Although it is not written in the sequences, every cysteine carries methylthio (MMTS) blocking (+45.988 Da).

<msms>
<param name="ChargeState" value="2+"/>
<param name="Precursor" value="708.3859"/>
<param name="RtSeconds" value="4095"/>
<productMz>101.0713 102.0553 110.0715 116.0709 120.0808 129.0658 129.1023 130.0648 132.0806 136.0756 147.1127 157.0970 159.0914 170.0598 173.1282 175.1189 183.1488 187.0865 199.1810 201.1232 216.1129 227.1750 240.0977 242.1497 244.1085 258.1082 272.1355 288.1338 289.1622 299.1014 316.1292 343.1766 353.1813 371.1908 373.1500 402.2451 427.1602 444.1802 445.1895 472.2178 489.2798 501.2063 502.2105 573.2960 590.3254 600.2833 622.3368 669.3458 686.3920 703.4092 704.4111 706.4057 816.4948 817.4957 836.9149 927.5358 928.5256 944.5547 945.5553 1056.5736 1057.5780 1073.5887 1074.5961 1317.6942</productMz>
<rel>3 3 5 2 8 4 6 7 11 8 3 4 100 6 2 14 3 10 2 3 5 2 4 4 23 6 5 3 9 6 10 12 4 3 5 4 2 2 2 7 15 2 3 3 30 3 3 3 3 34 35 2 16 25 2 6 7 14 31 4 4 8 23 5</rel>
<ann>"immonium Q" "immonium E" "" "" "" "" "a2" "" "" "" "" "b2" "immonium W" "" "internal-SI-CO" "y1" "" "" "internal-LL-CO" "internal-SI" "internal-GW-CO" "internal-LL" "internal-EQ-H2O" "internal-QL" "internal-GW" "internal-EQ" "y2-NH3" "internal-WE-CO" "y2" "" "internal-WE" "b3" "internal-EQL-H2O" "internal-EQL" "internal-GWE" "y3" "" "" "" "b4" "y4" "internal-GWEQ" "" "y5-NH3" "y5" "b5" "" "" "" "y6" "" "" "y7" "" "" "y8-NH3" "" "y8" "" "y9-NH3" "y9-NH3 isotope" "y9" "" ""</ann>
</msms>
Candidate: VGWEQLLTSINR
Confidence: near certain
PTMs: none
Elemental formula: C63H102N18O19
Theoretical neutral mass: 1414.7569 Da
Share of listed intensity explained: 63%
Bonds covered: 10 of 11
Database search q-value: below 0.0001
Taxon: Diaphorina citri
Observed mass: 1414.757 Da
Residues whose order the peaks leave open: V1-G2

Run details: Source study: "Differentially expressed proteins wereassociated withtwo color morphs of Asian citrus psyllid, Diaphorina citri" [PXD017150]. Origin (species): Diaphorina citri. Proteolysis: trypsin. The mass spectrometer was Q Exactive.